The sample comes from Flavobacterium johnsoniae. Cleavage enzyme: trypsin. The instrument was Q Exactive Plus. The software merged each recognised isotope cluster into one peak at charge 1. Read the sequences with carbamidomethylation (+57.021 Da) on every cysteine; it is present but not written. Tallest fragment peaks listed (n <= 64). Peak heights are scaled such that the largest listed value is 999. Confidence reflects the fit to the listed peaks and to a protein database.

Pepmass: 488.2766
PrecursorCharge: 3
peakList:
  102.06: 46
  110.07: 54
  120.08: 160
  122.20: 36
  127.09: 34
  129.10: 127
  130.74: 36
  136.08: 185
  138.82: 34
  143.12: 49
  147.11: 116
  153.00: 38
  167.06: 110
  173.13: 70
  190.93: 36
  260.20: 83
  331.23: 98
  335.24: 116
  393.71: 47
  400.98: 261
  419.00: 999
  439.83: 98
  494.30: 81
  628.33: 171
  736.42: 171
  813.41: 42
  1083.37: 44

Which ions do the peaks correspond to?
102.06 = imm. E | 129.10 = y1-H2O | 136.08 = imm. Y | 147.11 = y1 | 260.20 = y2 | 331.23 = y3 | 494.30 = y4 | 628.33 = b6 | 736.42 = y6

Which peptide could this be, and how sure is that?
AKEVEAVELYALK - firm, 99%

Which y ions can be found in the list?
y1, y2, y3, y4 and y6.